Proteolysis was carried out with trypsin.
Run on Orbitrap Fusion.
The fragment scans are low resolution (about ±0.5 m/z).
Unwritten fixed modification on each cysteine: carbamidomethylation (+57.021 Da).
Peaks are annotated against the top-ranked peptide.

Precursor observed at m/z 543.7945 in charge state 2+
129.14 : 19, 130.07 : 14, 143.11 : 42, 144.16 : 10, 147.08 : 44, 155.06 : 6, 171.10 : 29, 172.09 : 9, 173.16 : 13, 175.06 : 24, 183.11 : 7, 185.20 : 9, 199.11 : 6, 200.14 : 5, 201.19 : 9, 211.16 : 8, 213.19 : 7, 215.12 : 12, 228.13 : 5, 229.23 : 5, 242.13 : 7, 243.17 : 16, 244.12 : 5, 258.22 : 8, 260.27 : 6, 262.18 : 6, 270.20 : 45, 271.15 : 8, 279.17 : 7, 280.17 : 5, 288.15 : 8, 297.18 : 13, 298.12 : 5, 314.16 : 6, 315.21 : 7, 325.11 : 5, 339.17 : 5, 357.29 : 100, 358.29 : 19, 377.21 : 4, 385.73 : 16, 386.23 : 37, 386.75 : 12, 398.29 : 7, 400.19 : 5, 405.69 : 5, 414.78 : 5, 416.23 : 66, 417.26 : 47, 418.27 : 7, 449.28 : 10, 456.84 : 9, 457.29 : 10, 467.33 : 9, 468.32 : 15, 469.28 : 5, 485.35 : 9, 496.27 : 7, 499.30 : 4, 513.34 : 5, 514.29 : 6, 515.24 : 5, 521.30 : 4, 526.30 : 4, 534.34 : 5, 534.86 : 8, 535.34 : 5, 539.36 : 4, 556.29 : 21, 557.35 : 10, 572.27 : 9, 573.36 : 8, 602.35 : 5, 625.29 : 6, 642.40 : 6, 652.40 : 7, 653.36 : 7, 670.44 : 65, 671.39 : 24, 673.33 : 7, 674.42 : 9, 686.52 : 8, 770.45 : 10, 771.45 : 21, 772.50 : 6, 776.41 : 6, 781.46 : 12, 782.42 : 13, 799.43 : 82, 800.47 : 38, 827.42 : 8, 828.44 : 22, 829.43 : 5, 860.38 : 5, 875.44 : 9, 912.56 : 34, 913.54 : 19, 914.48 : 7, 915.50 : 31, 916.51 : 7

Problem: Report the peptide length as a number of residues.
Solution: Peptide length = 10 residues.

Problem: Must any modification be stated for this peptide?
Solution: The answer is no.

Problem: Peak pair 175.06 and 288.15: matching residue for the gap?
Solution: The match is leucine or isoleucine (L/I): gap 113.09, residue mass 113.08.

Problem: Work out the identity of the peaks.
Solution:
- 357.29: y3
- 485.35: y4
- 556.29: y5
- 670.44: y6
- 799.43: y7
- 912.56: y8
- 456.84: y8^2
- 175.06: b2
- 288.15: b3
- 602.35: b6
- 827.42: b8
- 129.14: y1-H2O
- 243.17: y2-NH3
- 467.33: y4-H2O
- 468.32: y4-NH3
- 539.36: y5-NH3
- 652.40: y6-H2O
- 653.36: y6-NH3
- 781.46: y7-H2O
- 782.42: y7-NH3
- 270.20: b3-H2O
- 513.34: b5-H2O
- 514.29: b5-NH3
- 147.08: y1 or a2
- 358.29: y3+i
- 469.28: y4-NH3+i
- 557.35: y5+i
- 671.39: y6+i
- 800.47: y7+i
- 913.54: y8+i

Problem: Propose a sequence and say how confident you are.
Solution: SSLENAQPLK (very high)

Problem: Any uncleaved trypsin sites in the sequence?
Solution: Count: 0.

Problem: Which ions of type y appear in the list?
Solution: y3, y4, y5, y6, y7 and y8.

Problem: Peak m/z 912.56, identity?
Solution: For m/z 912.56, the assignment is y8: the last 8 residues (LENAQPLK), charge 1+.